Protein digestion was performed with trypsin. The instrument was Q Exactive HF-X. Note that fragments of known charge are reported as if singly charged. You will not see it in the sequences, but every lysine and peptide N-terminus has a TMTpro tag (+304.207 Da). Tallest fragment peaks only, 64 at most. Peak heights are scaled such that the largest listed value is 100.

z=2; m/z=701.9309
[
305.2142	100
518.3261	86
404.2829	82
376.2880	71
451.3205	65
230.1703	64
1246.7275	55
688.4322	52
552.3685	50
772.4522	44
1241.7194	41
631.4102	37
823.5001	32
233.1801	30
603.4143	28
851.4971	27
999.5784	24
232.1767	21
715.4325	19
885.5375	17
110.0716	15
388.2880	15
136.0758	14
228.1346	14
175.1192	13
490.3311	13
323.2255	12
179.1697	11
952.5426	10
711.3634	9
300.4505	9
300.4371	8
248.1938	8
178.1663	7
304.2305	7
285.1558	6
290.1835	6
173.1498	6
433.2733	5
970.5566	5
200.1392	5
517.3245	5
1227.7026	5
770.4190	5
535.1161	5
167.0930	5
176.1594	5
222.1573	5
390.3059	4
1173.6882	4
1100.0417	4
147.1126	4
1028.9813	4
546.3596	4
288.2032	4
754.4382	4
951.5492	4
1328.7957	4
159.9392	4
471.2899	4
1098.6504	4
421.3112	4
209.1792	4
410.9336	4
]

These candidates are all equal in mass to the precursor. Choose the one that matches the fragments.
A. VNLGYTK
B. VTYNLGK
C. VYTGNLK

A - VNLGYTK.

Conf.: 0.99
Interpreted peaks: 305.21 intact tag | 518.33 b(2) | 404.28 b(1) | 376.29 a(1) | 451.32 y(1) | 688.43 b(4) | 552.37 y(2) | 772.45 y(4) | 631.41 b(3) | 823.50 a(5) | 603.41 a(3) | 851.50 b(5) | 999.58 y(6) | 715.43 y(3) | 885.54 y(5) | 136.08 imm Y | 228.13 internal NL | 490.33 a(2) | 952.54 b(6) | 285.16 internal NLG | 200.14 internal NL-CO | 754.44 y(4)-H2O